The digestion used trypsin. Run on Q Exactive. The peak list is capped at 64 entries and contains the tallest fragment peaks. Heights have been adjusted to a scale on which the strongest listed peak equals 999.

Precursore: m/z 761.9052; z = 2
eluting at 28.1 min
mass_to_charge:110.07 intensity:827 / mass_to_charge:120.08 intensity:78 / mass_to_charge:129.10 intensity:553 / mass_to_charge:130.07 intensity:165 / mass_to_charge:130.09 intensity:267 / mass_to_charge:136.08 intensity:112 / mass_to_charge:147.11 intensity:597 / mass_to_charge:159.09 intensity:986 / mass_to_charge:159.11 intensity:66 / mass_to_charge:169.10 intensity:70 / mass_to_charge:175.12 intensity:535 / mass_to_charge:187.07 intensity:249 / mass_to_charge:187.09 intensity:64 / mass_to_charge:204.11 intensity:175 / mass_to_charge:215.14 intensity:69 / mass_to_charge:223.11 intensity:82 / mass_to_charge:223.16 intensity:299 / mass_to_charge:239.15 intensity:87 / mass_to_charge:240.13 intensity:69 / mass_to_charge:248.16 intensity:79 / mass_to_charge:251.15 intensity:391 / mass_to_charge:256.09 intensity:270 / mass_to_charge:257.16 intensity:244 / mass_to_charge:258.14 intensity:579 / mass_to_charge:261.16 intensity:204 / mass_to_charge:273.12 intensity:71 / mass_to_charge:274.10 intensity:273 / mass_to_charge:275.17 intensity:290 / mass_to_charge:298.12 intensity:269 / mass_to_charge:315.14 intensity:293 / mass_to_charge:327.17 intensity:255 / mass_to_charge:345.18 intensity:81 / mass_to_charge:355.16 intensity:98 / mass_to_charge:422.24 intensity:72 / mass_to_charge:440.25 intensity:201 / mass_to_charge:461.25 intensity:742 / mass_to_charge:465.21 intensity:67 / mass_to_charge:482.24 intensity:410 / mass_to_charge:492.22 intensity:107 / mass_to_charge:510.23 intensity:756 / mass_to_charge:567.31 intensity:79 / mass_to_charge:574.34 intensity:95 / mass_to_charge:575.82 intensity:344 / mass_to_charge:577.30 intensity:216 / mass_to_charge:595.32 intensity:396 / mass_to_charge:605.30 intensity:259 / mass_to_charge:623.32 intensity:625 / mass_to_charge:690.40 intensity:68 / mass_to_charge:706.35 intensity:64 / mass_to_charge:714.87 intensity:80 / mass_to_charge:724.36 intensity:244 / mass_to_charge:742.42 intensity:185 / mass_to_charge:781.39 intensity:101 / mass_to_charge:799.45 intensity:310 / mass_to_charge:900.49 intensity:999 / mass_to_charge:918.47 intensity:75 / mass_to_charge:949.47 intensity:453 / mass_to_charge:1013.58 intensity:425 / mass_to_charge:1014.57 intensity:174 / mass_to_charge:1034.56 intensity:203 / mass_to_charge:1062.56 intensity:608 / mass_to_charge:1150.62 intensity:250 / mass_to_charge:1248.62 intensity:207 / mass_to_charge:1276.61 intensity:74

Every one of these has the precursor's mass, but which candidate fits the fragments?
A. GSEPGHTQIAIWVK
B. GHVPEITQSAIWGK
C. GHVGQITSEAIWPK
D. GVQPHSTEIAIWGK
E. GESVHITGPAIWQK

E, which is GESVHITGPAIWQK. How many b and y ions does each candidate match? 2 for A, 4 for B, 1 for C, 4 for D and 17 for E.

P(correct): 99%
Peak annotations:
110.07,immonium H
129.10,y1-H2O+
130.09,y1-NH3+
147.11,y1+
159.09,immonium W
169.10,int(PA)
187.07,b2+
215.14,int(IT)
223.16,int(HI-CO)
251.15,int(HI)
256.09,b3-H2O+
257.16,y2-H2O+
258.14,y2-NH3+
274.10,b3+
275.17,y2+
315.14,int(WQ)
327.17,int(TGPA)
355.16,b4-H2O+
461.25,y3+
482.24,a5+
492.22,b5-H2O+
510.23,b5+
567.31,y10-NH3++
574.34,y4+
575.82,y10++
595.32,a6+
605.30,b6-H2O+
623.32,b6+
706.35,b7-H2O+
724.36,b7+
742.42,y6+
781.39,b8+
799.45,y7+
900.49,y8+
949.47,b10+
1013.58,y9+
1062.56,b11+